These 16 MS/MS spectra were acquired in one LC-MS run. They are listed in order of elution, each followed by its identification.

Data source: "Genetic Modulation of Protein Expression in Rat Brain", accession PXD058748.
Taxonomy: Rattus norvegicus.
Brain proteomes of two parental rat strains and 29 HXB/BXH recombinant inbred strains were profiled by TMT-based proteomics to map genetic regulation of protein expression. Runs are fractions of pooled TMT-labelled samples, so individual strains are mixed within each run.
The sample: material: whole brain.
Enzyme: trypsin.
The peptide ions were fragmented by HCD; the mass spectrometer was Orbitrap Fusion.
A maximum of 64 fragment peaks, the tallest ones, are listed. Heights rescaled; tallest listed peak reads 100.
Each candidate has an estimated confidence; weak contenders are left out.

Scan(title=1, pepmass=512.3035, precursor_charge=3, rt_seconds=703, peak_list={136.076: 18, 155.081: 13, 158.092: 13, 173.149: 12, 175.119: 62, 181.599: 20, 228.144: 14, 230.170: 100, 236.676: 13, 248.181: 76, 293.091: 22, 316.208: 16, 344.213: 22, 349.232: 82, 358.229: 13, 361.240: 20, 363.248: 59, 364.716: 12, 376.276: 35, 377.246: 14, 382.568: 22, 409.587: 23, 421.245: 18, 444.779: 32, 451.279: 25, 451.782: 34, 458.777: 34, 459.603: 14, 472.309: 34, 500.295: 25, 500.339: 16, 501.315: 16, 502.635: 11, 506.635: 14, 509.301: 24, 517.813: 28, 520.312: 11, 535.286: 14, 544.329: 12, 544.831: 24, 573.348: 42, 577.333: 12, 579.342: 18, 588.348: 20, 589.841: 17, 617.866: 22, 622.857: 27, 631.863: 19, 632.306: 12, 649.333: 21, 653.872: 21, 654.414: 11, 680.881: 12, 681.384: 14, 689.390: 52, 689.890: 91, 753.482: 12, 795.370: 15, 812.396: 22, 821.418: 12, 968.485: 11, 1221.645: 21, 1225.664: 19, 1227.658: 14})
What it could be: {"(tmt)-QK(tmt)GEVSSSVR": 0.90}
Peaks accounted for:
230.170 → tag ion
175.119 → y1
451.279 → b4 2+
535.286 → y5
158.092 → y1-NH3
358.229 → b1
544.329 → b6 2+

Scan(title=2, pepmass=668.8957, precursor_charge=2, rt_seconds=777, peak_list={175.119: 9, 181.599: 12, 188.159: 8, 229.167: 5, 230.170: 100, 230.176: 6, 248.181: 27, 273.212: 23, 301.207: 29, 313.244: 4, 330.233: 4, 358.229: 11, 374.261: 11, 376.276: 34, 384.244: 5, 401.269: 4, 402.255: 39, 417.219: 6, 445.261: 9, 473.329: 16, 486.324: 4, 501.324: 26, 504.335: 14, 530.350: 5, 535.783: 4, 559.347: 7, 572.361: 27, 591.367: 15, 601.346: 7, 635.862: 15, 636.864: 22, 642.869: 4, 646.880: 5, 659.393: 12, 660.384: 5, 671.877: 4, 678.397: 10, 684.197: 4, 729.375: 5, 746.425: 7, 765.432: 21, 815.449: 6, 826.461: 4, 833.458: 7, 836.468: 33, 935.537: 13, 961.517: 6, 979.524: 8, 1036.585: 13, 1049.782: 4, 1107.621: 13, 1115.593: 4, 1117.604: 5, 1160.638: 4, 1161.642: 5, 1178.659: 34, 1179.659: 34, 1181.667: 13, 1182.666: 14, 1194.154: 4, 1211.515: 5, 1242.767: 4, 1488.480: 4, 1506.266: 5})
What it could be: {"(tmt)-ATVASSSQK(tmt)": 0.99}
Peaks accounted for:
230.170 → tag ion
402.255 → b2
376.276 → y1
836.468 → y6
301.207 → b1
572.361 → b4
501.324 → b3
273.212 → a1
765.432 → y5
473.329 → a3
591.367 → y3
504.335 → y2
1036.585 → y8
935.537 → y7
659.393 → b5
374.261 → a2
678.397 → y4
746.425 → b6
833.458 → b7
815.449 → b7-H2O
961.517 → b8
660.384 → precursor-NH3 2+
384.244 → b2-H2O
486.324 → y2-H2O

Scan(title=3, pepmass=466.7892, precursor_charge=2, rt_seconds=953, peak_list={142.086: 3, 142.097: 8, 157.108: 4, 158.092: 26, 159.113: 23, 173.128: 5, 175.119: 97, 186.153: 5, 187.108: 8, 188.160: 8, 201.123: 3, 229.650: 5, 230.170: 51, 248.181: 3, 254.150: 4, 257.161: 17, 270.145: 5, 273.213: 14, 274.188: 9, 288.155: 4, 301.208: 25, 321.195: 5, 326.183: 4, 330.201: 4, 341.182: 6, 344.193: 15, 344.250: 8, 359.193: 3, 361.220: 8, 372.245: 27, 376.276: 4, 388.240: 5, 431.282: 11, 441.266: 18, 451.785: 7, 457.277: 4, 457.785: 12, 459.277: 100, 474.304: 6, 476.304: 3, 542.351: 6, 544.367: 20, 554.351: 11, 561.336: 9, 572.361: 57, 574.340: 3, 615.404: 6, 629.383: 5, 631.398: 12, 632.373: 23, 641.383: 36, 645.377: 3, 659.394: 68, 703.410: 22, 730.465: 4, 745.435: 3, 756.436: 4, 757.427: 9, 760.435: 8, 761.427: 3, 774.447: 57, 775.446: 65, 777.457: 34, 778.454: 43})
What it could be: {"(tmt)-AASISVR": 0.99}
Peaks accounted for:
459.277 → b3
175.119 → y1
659.394 → b5
572.361 → b4
230.170 → tag ion
641.383 → b5-H2O
372.245 → b2
158.092 → y1-NH3
301.208 → b1
632.373 → y6
159.113 → SV-CO internal
544.367 → a4
441.266 → b3-H2O
257.161 → y2-NH3
344.193 → y3-NH3
273.213 → a1
457.785 → precursor-H2O 2+
631.398 → a5
554.351 → b4-H2O
431.282 → a3
274.188 → y2
561.336 → y5
361.220 → y3
344.250 → a2
187.108 → SV internal
474.304 → y4
270.145 → SIS-H2O internal
173.128 → SI-CO internal
288.155 → SIS internal
457.277 → y4-NH3
157.108 → y1-H2O
359.193 → ASIS internal
201.123 → SI internal

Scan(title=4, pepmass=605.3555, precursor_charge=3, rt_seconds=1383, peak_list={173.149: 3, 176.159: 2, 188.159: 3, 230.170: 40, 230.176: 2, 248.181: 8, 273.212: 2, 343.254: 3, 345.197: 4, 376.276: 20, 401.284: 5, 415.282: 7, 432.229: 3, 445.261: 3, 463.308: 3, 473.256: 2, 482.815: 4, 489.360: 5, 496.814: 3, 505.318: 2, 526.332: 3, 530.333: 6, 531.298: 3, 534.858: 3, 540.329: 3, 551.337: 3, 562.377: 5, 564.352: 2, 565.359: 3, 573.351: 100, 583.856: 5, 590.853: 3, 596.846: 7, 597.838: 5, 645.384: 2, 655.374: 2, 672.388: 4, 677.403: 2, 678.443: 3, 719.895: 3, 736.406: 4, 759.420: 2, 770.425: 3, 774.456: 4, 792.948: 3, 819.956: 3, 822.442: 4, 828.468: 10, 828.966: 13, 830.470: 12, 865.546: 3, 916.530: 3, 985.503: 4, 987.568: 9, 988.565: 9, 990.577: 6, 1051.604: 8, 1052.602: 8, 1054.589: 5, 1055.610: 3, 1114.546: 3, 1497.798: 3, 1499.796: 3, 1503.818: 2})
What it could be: {"(tmt)-LK(tmt)EYSETEK(tmt)": 0.90}
Peaks accounted for:
230.170 → tag ion
376.276 → y1
415.282 → b3 2+
736.406 → y8 2+
822.442 → y5
985.503 → y6
540.329 → b5 2+
343.254 → b1
496.814 → b4 2+
1114.546 → y7
719.895 → b8 2+
505.318 → y2
655.374 → b7 2+

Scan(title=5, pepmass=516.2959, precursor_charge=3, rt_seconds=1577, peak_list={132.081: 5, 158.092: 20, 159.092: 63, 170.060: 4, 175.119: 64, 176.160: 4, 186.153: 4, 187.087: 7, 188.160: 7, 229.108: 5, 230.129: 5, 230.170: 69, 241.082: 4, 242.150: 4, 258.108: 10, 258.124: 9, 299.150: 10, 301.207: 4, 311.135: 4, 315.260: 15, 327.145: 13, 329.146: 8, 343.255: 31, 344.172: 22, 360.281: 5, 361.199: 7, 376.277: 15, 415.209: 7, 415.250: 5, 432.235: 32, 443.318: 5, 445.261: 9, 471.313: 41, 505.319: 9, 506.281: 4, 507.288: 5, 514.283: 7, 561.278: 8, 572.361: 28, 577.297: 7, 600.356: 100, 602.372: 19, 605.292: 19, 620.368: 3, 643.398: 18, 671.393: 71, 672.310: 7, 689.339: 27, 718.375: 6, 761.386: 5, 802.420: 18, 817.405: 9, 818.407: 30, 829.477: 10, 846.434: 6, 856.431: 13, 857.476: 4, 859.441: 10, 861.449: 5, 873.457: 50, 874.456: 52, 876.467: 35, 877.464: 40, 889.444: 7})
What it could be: {"(tmt)-SQC(cam)LQVPEK(tmt)": 0.90}
Peaks accounted for:
230.170 → tag ion
605.292 → b3
602.372 → y3
376.277 → y1
445.261 → b2
505.319 → y2
577.297 → a3
718.375 → b4
846.434 → b5
415.250 → y5 2+

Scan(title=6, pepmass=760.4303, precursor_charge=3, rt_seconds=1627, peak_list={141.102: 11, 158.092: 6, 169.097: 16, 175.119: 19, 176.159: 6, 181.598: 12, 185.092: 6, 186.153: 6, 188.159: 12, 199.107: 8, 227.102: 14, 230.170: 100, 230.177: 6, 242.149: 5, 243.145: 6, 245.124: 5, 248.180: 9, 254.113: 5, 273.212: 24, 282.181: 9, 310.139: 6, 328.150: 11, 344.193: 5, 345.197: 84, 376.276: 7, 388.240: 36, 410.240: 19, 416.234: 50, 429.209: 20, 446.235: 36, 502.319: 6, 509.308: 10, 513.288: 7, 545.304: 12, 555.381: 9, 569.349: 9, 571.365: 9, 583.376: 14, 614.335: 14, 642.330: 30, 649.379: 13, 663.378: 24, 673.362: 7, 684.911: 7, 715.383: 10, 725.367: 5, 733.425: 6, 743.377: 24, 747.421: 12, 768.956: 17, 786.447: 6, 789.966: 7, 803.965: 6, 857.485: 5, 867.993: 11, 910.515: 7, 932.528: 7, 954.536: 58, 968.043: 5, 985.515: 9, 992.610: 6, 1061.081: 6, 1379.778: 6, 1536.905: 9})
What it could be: {"(tmt)-DAPETPAGK(tmt)PALQVPSSR": 0.99}
Peaks accounted for:
230.170 → tag ion
345.197 → b1
954.536 → y9
416.234 → b2
388.240 → a2
446.235 → y4
642.330 → b4
743.377 → b5
663.378 → b9 2+
429.209 → y4-NH3
410.240 → PALQ internal
175.119 → y1
768.956 → y13 2+
169.097 → AP internal
614.335 → a4
227.102 → PE internal
583.376 → PAGK(tmt) internal
545.304 → y5
747.421 → b11 2+
141.102 → AP-CO internal
328.150 → PET internal
867.993 → b13 2+
715.383 → a5
509.308 → PALQV internal
282.181 → PAL internal
1536.905 → y13
199.107 → TP internal
513.288 → b3
673.362 → y6
932.528 → y16 2+
684.911 → y11 2+
786.447 → y7
185.092 → PS internal
803.965 → b12 2+
158.092 → y1-NH3
310.139 → PET-H2O internal
242.149 → LQ internal
245.124 → y2-NH3
968.043 → y17 2+
857.485 → y8
725.367 → b5-H2O

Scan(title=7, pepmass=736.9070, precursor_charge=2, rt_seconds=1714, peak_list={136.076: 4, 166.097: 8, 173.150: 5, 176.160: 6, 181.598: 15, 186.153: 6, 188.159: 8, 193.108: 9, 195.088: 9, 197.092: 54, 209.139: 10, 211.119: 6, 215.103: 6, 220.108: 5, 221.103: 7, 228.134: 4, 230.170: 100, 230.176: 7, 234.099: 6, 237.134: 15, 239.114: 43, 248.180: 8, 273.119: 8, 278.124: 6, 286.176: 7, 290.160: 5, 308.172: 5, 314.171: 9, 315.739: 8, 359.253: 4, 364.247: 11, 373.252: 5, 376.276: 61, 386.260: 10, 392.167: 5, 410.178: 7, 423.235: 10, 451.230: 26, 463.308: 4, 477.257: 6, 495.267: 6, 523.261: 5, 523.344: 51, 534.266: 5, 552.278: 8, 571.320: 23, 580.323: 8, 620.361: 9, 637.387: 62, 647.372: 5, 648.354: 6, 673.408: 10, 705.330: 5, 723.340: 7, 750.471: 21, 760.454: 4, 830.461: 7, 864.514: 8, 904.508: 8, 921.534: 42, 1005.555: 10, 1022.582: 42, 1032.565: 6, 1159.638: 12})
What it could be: {"(ac)-TAVHTGNINFK(tmt)": 0.99}
Peaks accounted for:
230.170 → tag ion
637.387 → y3
376.276 → y1
197.092 → b2-H2O
523.344 → y2
239.114 → HT internal
921.534 → y6
1022.582 → y7
451.230 → b4
571.320 → y8-H2O 2+
750.471 → y4
237.134 → VH internal
1159.638 → y8
209.139 → VH-CO internal
1005.555 → y7-NH3
423.235 → a4
620.361 → y3-NH3
314.171 → b3
552.278 → b5
864.514 → y5
273.119 → TGN internal
904.508 → y6-NH3
580.323 → y8 2+
286.176 → a3
723.340 → b7
410.178 → HTGN internal
221.103 → HT-H2O internal
215.103 → b2
211.119 → HT-CO internal
534.266 → b5-H2O
705.330 → b7-H2O
308.172 → AVH internal
228.134 → NI internal
359.253 → y1-NH3

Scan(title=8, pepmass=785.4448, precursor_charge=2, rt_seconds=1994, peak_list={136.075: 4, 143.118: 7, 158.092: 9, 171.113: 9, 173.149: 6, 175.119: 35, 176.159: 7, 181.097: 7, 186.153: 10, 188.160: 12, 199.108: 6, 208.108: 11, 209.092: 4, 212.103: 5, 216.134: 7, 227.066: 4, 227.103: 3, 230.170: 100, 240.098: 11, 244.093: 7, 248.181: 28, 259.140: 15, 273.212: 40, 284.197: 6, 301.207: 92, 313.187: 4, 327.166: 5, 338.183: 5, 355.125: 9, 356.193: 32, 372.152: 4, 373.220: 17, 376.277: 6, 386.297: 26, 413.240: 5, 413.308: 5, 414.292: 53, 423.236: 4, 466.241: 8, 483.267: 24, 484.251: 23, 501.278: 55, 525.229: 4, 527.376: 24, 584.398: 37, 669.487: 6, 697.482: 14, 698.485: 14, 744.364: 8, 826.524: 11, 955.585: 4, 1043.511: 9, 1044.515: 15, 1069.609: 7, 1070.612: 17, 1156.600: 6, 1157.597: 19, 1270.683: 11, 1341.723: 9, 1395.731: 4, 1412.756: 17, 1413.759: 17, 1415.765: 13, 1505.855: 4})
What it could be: {"(tmt)-AILGLEQDQPTR": 0.99}
Peaks accounted for:
230.170 → tag ion
301.207 → b1
501.278 → y4
414.292 → b2
273.212 → a1
584.398 → b4
175.119 → y1
356.193 → y3-NH3
386.297 → a2
483.267 → y4-H2O
527.376 → b3
484.251 → y4-NH3
373.220 → y3
259.140 → y2-NH3
697.482 → b5
826.524 → b6
158.092 → y1-NH3
171.113 → LG internal
1043.511 → y9
744.364 → y6
143.118 → LG-CO internal
181.097 → PT-H2O internal
1069.609 → b8
244.093 → QD internal
284.197 → ILG internal
199.108 → PT internal
669.487 → a5
1156.600 → y10
327.166 → QPT internal
413.240 → LGLE internal
372.152 → QDQ internal

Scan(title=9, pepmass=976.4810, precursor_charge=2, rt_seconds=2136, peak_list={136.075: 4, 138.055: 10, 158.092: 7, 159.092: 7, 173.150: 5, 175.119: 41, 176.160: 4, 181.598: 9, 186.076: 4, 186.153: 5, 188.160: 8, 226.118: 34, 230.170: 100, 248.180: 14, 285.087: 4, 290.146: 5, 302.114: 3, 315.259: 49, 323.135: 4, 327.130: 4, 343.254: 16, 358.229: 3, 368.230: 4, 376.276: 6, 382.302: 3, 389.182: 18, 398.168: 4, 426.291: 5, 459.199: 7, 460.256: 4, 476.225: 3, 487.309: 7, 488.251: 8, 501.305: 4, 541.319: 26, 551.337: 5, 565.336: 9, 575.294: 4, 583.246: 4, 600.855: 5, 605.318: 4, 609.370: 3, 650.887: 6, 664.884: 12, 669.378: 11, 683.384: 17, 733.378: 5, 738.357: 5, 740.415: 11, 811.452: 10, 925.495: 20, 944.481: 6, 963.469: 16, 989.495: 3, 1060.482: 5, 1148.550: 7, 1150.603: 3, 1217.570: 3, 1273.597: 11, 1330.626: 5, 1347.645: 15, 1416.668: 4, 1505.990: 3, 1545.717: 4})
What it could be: {"(tmt)-IM(ox)DQAANPQYVWDR": 0.99}
Peaks accounted for:
230.170 → tag ion
315.259 → a1
175.119 → y1
541.319 → b3-CH4SO
925.495 → b7-CH4SO
389.182 → PQY internal
343.254 → b1
963.469 → y7
1347.645 → y11
669.378 → b4-CH4SO
740.415 → b5-CH4SO
811.452 → b6-CH4SO
488.251 → PQYV internal
159.092 → Imm-W
459.199 → y3-NH3
1148.550 → y9
158.092 → y1-NH3
944.481 → precursor-CH4SO 2+
426.291 → b2-CH4SO
733.378 → b4
290.146 → y2
1060.482 → y8-NH3
738.357 → y5
1330.626 → y11-NH3
575.294 → y4
605.318 → b3
1545.717 → y13-CH4SO
136.075 → Imm-Y
989.495 → b7
476.225 → y3
1150.603 → b9-CH4SO

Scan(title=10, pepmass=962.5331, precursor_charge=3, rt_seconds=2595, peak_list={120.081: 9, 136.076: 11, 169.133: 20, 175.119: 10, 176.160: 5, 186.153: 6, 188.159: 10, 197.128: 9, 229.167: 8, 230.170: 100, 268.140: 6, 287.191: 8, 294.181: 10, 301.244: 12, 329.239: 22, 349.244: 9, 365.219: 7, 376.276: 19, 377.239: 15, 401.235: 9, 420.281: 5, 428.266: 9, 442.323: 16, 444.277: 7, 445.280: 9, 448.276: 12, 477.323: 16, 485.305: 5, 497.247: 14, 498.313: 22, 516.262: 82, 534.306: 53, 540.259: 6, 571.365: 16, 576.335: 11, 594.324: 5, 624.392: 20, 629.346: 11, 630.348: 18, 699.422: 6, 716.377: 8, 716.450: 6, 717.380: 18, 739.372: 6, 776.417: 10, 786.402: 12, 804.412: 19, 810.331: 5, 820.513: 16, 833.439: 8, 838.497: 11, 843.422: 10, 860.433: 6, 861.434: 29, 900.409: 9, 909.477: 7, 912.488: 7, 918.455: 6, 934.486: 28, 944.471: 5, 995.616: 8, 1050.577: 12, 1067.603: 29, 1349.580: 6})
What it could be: {"(tmt)-VIEQRPDPPVAQEYDVPVFTK(tmt)": 0.99}
Peaks accounted for:
230.170 → tag ion
534.306 → b7 2+
1067.603 → b7
329.239 → b1
624.392 → y3
376.276 → y1
442.323 → b2
477.323 → y2
571.365 → b3
820.513 → y5
497.247 → QRPD internal
301.244 → a1
1050.577 → b7-NH3
136.076 → Imm-Y
838.497 → b5-NH3
294.181 → PPV internal
120.081 → Imm-F
428.266 → b5 2+
365.219 → PPVA internal
699.422 → b4

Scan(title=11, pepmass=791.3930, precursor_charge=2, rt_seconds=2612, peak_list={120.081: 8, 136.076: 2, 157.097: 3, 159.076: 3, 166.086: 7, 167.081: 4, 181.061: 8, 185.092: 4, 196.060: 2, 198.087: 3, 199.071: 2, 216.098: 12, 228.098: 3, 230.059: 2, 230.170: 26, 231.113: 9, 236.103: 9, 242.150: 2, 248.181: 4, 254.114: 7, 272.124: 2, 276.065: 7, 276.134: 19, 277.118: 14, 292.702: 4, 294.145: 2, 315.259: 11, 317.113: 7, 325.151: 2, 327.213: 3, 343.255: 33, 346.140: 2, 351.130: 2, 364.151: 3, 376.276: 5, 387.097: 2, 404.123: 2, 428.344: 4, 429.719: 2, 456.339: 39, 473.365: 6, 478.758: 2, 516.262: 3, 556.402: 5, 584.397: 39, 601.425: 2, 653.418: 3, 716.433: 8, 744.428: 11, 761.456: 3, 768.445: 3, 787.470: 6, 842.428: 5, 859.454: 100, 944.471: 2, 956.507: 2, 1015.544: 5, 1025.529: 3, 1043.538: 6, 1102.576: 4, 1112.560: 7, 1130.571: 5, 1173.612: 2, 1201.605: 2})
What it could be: {"(tmt)-LLQC(cam)DPSSASQF": 0.99}
Peaks accounted for:
859.454 → b5
456.339 → b2
584.397 → b3
343.255 → b1
230.170 → tag ion
276.134 → y2-H2O
277.118 → y2-NH3
216.098 → SQ internal
744.428 → b4
315.259 → a1
716.433 → a4
120.081 → Imm-F
276.065 → C(cam)D internal
254.114 → PSS-H2O internal
166.086 → y1
1112.560 → b8-H2O
1043.538 → b7
556.402 → a3
1130.571 → b8
842.428 → b5-NH3
1015.544 → a7
167.081 → PS-H2O internal
185.092 → PS internal
1102.576 → a8
428.344 → a2
159.076 → SA internal
364.151 → y3-NH3
157.097 → PS-CO internal
198.087 → SQ-H2O internal
1025.529 → b7-H2O
272.124 → PSS internal
404.123 → QC(cam)D internal
1173.612 → a9
1201.605 → b9
242.150 → LQ internal
294.145 → y2
956.507 → b6

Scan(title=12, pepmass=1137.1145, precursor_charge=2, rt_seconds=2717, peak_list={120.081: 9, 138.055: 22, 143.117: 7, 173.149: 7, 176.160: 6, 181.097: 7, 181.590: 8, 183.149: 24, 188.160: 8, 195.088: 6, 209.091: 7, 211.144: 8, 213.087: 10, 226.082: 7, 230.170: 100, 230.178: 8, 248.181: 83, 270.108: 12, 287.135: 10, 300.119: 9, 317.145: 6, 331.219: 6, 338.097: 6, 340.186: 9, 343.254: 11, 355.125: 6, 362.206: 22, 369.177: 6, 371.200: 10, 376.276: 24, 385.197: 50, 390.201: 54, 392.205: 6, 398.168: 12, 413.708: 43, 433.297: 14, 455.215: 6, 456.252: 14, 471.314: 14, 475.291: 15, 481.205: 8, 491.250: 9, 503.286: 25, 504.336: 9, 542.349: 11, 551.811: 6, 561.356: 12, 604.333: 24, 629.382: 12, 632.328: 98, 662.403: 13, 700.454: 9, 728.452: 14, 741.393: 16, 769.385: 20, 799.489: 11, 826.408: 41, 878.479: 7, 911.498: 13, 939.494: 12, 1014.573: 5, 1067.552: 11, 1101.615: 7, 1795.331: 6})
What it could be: {"(tmt)-IQASVATNSIASTTVPLENQ": 0.90}
Peaks accounted for:
230.170 → tag ion
728.452 → b5
471.314 → b2
629.382 → b4
799.489 → b6
343.254 → b1
542.349 → b3
700.454 → a5
1101.615 → b9
1014.573 → b8

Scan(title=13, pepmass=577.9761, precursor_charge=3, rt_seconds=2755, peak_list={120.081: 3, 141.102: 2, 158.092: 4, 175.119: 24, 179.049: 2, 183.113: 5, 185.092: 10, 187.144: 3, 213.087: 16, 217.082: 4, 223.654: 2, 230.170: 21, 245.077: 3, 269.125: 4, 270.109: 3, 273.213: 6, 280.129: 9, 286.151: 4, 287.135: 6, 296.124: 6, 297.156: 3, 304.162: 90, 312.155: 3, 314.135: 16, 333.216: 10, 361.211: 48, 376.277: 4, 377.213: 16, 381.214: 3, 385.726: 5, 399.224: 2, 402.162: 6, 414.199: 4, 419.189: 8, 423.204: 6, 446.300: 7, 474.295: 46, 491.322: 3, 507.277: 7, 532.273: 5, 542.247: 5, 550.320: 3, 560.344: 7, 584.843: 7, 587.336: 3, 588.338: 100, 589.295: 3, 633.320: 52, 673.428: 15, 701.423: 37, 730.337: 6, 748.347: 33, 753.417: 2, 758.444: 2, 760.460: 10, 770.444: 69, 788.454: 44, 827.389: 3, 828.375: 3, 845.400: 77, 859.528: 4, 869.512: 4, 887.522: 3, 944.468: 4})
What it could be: {"(tmt)-MINLSVPDTIDER": 0.99}
Peaks accounted for:
588.338 → b3
304.162 → y2
845.400 → y7
770.444 → b5-H2O
633.320 → y5
361.211 → b1
474.295 → b2
788.454 → b5
701.423 → b4
748.347 → y6
175.119 → y1
230.170 → tag ion
213.087 → PD internal
314.135 → PDT internal
673.428 → a4
185.092 → PD-CO internal
333.216 → a1
760.460 → a5
419.189 → y3
560.344 → a3
446.300 → a2
730.337 → y6-H2O
296.124 → PDT-H2O internal
423.204 → y7 2+
402.162 → y3-NH3
287.135 → y2-NH3
542.247 → PDTID internal
532.273 → y4
944.468 → y8
869.512 → b6-H2O
158.092 → y1-NH3
217.082 → DT internal
286.151 → y2-H2O
859.528 → a6
414.199 → y7-H2O 2+
828.375 → y7-NH3
887.522 → b6
245.077 → DE internal
827.389 → y7-H2O
312.155 → VPD internal

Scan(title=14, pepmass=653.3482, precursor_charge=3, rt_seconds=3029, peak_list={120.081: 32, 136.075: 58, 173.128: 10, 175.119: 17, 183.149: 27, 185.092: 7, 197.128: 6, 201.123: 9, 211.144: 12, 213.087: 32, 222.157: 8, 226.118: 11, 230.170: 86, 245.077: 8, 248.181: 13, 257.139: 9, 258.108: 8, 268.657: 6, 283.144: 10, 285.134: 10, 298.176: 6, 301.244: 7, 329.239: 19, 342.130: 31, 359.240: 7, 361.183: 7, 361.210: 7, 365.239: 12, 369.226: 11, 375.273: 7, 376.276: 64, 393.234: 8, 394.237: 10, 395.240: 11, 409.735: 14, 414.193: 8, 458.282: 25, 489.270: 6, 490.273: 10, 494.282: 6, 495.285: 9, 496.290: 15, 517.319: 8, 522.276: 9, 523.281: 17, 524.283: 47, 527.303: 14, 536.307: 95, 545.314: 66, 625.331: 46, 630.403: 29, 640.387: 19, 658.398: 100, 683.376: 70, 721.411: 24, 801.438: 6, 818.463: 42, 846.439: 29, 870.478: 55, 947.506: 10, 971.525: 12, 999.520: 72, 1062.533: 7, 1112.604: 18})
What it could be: {"(tmt)-VESLPDELYFC(cam)K(tmt)": 0.99}
Peaks accounted for:
658.398 → b4
536.307 → y2
230.170 → tag ion
999.520 → b7
683.376 → y3
545.314 → b3
376.276 → y1
136.075 → Imm-Y
870.478 → b6
213.087 → PD internal
120.081 → Imm-F
342.130 → PDE internal
846.439 → y4
630.403 → a4
183.149 → LP-CO internal
458.282 → b2
640.387 → b4-H2O
329.239 → b1
1112.604 → b8
527.303 → b3-H2O
971.525 → a7
211.144 → LP internal
173.128 → SL-CO internal
201.123 → SL internal
245.077 → DE internal
517.319 → a3
185.092 → PD-CO internal
301.244 → a1
298.176 → SLP internal
268.657 → y2 2+

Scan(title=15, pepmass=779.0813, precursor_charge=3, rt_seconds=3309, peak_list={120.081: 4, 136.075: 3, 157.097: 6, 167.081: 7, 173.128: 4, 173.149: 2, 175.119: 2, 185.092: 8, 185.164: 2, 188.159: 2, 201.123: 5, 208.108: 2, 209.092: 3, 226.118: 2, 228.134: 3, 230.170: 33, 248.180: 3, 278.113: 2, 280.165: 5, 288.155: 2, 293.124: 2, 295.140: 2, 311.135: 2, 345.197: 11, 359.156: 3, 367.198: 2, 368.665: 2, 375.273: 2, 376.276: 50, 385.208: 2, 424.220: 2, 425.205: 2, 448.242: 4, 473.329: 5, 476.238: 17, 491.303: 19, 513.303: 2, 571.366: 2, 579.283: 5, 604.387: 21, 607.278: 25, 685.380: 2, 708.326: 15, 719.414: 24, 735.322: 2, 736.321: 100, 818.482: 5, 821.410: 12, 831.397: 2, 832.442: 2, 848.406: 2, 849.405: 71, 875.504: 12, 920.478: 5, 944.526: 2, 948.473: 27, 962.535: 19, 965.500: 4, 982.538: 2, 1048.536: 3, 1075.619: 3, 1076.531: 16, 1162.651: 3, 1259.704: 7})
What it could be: {"(tmt)-DMMELVQPSISGVDLDK(tmt)": 0.99}
Peaks accounted for:
736.321 → b4
849.405 → b5
376.276 → y1
230.170 → tag ion
948.473 → b6
607.278 → b3
719.414 → y4
604.387 → y3
962.535 → y7
491.303 → y2
476.238 → b2
1076.531 → b7
708.326 → a4
875.504 → y6
821.410 → a5
345.197 → b1
185.092 → PS internal
167.081 → PS-H2O internal
1259.704 → y10
157.097 → GV internal
201.123 → SI internal
579.283 → a3
818.482 → y5
920.478 → a6
448.242 → a2
173.128 → SI-CO internal
1048.536 → a7
359.156 → SGVD internal
1162.651 → y9
228.134 → VQ internal
1075.619 → y8
288.155 → SIS internal
385.208 → PSIS internal
944.526 → y7-H2O
831.397 → b5-H2O
226.118 → QP internal
685.380 → y11-H2O 2+

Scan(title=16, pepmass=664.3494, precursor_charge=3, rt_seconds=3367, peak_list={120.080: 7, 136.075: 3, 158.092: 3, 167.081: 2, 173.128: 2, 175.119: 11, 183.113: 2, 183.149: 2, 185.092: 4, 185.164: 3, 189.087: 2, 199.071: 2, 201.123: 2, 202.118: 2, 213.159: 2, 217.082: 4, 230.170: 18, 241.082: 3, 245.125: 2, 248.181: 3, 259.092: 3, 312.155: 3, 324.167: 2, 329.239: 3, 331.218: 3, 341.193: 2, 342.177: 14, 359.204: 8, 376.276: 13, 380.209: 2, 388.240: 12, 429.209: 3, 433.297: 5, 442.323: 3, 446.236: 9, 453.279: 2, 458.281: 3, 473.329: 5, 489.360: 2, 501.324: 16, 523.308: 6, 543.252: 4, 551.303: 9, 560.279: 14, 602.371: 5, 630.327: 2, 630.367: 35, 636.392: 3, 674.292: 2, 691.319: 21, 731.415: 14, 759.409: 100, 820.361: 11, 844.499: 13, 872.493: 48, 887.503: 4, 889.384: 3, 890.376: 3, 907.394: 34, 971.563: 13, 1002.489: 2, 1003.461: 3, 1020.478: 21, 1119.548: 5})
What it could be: {"(tmt)-TGLEELVLSEMNSPSR": 0.99}
Peaks accounted for:
759.409 → b5
872.493 → b6
630.367 → b4
907.394 → y8
1020.478 → y9
691.319 → y6
230.170 → tag ion
501.324 → b3
731.415 → a5
342.177 → y3-NH3
560.279 → y5
971.563 → b7
844.499 → a6
388.240 → b2
820.361 → y7
175.119 → y1
446.236 → y4
359.204 → y3
473.329 → a3
1119.548 → y10
602.371 → a4
217.082 → SE internal
185.092 → SP internal
543.252 → y5-NH3
429.209 → y4-NH3
259.092 → EE internal
889.384 → y8-H2O
158.092 → y1-NH3
185.164 → LV-CO internal
241.082 → EE-H2O internal
1003.461 → y9-NH3
331.218 → b1
890.376 → y8-NH3
213.159 → LV internal
189.087 → SE-CO internal
674.292 → y6-NH3
199.071 → SE-H2O internal
341.193 → y3-H2O
167.081 → SP-H2O internal
183.113 → LS-H2O internal
201.123 → LS internal
245.125 → y2-NH3
173.128 → LS-CO internal